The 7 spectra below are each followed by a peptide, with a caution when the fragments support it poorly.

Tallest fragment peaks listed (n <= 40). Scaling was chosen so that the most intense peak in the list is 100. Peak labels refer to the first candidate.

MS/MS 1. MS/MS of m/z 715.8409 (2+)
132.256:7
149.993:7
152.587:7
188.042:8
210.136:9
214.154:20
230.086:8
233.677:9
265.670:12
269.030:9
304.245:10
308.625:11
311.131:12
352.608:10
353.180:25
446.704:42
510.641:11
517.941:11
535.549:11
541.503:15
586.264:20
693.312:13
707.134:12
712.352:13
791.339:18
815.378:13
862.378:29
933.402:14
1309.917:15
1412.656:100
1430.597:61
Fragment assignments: 862.378 y8, 353.180 b3-17, 586.264 y11-18^2+, 214.154 a2, 791.339 y7, 933.402 y9
Ranking:
- QLQQAAEEADEAK | probable
Monoisotopic mass: 1429.6685 Da
Share of listed intensity explained: 23%
Bond coverage: 3 of 12
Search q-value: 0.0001
Neutral mass: 1429.667 Da

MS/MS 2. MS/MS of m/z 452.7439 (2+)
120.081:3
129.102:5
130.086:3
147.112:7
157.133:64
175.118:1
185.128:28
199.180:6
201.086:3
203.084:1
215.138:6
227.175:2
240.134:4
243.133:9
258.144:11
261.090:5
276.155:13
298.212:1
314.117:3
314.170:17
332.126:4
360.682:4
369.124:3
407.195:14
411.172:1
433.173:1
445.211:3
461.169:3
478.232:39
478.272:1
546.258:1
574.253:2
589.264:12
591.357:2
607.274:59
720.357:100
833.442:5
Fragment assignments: 720.357 y6, 157.133 a2, 607.274 y5, 478.232 y4, 185.128 b2, 314.170 internal-IEA, 407.195 y3, 276.155 y2, 589.264 y5-18, 258.144 y2-18, 243.133 internal-IE, 147.112 y1, 215.138 internal-IE-28, 199.180 internal-LI-28, 261.090 internal-ME, 129.102 y1-18, 833.442 y7, 360.682 y6^2+, 332.126 internal-EAM, 314.117 internal-EAM-18, 201.086 internal-EA, 461.169 internal-EAME, 445.211 internal-IEAM, 130.086 y1-17, 227.175 internal-LI, 203.084 internal-AM, 298.212 b3
Ranking:
- ALIEAMEK | secure
Monoisotopic mass: 903.4736 Da
Share of listed intensity explained: 96%
Bond coverage: 7 of 7
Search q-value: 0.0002
Neutral mass: 903.473 Da

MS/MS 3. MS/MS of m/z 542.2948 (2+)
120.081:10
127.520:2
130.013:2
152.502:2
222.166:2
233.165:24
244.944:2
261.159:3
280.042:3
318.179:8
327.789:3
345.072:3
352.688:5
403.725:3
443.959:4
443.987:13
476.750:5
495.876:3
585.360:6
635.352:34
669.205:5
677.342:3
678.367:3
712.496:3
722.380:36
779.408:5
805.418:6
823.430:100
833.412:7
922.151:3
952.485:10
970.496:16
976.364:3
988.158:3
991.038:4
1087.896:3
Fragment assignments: 823.430 y7, 722.380 y6, 635.352 y5, 233.165 a2, 970.496 y8, 952.485 y8-18, 120.081 imm. F, 318.179 y5^2+, 805.418 y7-18, 352.688 y6-18^2+, 476.750 y8-18^2+, 261.159 b2
Ranking:
- IFTSPSYLR | secure
Monoisotopic mass: 1082.5760 Da
Share of listed intensity explained: 74%
Bond coverage: 4 of 8
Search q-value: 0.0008
Neutral mass: 1082.575 Da

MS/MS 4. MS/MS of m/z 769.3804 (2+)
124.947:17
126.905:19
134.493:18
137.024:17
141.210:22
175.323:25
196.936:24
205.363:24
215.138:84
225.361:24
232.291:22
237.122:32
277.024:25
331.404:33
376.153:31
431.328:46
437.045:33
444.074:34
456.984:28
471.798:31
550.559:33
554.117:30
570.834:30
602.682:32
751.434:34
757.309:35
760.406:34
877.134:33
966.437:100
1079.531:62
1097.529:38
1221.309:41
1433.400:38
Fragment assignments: 966.437 b8-18, 215.138 b2, 1079.531 b9-18, 1097.529 b9
Ranking:
- LTPEEREELYMK | uncertain
Neutral mass: 1536.746 Da

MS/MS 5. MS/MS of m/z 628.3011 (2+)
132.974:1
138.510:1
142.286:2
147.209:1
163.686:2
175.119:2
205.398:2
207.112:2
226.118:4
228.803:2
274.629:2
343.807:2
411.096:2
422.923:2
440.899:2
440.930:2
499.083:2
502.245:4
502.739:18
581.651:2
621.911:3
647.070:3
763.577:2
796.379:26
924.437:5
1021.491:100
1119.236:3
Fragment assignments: 1021.491 y8, 796.379 y6, 502.739 y8-17^2+, 924.437 y7, 502.245 y8-18^2+, 226.118 internal-PQ, 207.112 a2, 175.119 y1
Ranking:
- FSPQSEEYLR | probable
Monoisotopic mass: 1254.5881 Da
Share of listed intensity explained: 81%
Bond coverage: 4 of 9
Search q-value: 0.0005
Neutral mass: 1254.588 Da

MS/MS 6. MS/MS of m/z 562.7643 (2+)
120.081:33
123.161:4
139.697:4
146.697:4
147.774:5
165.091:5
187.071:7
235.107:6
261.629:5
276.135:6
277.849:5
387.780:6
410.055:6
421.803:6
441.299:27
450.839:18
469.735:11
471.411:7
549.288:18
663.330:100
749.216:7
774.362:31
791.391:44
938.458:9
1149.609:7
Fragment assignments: 663.330 y6, 791.391 y7, 120.081 imm. F, 774.362 y7-17, 549.288 y5, 469.735 y8^2+, 938.458 y8, 187.071 b2, 276.135 internal-FQ
Ranking:
- ADFQNSSVEK | probable
Monoisotopic mass: 1123.5146 Da
Share of listed intensity explained: 68%
Bond coverage: 4 of 9
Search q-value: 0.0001
Neutral mass: 1123.514 Da

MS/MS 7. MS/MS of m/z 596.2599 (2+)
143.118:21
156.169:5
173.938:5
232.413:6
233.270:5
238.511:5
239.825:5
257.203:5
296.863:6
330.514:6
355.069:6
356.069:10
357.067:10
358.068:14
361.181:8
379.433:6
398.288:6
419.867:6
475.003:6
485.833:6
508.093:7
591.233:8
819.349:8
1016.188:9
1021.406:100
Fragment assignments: 1021.406 y9, 143.118 a2, 591.233 y5, 819.349 y7, 361.181 y3
Ranking:
- AVDSDLDDGER | probable
Monoisotopic mass: 1190.5051 Da
Share of listed intensity explained: 52%
Bond coverage: 4 of 10
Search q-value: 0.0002
Neutral mass: 1190.505 Da

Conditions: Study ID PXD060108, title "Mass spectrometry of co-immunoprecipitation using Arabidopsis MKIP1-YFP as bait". The sample comes from Arabidopsis thaliana. Protease for the digest: trypsin. Spectra from Q Exactive. Note that fragments of known charge are reported as if singly charged.